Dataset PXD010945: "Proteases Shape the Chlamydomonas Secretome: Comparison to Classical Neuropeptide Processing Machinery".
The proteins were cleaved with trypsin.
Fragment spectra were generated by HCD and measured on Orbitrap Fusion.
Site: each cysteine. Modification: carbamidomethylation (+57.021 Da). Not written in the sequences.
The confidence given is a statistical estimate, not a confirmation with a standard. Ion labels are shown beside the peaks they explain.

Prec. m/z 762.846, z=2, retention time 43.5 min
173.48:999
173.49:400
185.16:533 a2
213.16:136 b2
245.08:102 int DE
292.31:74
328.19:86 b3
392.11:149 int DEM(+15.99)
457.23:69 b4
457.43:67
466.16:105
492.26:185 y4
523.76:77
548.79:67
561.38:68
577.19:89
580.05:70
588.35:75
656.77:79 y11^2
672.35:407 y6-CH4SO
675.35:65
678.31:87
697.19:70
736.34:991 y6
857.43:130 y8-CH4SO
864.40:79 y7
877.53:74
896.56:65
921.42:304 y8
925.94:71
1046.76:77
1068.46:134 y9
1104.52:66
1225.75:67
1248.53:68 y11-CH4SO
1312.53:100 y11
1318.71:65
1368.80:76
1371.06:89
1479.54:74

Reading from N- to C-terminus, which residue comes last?
It is arginine (R).

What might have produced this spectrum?
- LVDEM(+15.99)GQPM(+15.99)GPYR - firm, 99%

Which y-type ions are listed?
y4, y6, y7, y8, y9 and y11.

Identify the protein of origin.
PPM-type phosphatase domain-containing protein (CHLRE_01g030200v5, A8HQG8), residues 305 to 317.